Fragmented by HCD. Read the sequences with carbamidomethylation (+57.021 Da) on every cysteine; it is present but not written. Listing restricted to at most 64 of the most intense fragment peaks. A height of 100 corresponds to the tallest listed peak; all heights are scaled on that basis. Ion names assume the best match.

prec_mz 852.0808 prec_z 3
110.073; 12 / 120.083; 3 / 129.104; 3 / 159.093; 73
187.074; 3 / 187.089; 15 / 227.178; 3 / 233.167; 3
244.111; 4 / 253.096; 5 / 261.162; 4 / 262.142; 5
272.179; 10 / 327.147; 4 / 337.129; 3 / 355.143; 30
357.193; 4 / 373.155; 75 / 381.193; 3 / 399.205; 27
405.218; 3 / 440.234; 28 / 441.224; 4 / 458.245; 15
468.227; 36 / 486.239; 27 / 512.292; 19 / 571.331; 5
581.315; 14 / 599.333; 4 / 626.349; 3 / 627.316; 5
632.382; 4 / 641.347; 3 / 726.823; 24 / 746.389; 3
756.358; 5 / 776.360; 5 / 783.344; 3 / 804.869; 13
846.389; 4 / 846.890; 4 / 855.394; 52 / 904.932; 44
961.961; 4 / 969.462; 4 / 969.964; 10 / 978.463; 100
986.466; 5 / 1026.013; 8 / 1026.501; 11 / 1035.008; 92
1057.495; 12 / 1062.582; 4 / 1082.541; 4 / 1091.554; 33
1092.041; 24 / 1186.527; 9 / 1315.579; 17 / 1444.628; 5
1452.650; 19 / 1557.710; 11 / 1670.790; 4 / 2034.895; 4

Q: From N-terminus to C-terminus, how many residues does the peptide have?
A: 22 amino acid residues.

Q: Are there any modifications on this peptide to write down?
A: Nope.

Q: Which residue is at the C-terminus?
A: Lysine [K].

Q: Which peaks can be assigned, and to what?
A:
mz,ion
110.073,H immonium
120.083,F immonium
129.104,y1-H2O
159.093,W immonium
187.074,b2
227.178,internal IL
233.167,internal LF-CO
244.111,internal GW
253.096,internal HD
261.162,internal LF
262.142,y2
355.143,b3-H2O
373.155,b3
381.193,y3-H2O
399.205,y3
405.218,internal FVTG
458.245,a4
468.227,b4-H2O
486.239,b4
512.292,y4
571.331,a5
581.315,b5-H2O
599.333,b5
627.316,y5
726.823,y12++
746.389,b6
756.358,y6
776.360,y13++
804.869,y14++
846.389,y15-H2O++
846.890,y15-NH3++
855.394,y15++
904.932,y16++
969.462,y17-H2O++
978.463,y17++
986.466,y8
1026.013,y18-H2O++
1026.501,y18-NH3++
1035.008,y18++
1057.495,y9
1082.541,y19-H2O++
1091.554,y19++
1186.527,y10
1315.579,y11
1452.650,y12

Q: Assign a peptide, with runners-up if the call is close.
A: EGWILFVTGVHEEATEEDIHDK
How sure: secure, 99%

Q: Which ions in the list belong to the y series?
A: y2, y3, y4, y5, y6, y8, y9, y10, y11, y12, y13, y14, y15, y16, y17, y18 and y19.

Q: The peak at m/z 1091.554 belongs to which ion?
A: At m/z 1091.554 the ion is y19++, which denotes the last 19 residues (ILFVTGVHEEATEEDIHDK), charge 2+.

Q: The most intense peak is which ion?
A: That peak, m/z 978.463, is y17++: the last 17 residues (FVTGVHEEATEEDIHDK), charge 2+.

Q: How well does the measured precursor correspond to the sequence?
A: Calculated m/z 852.0747 implies an error of +7.1 ppm.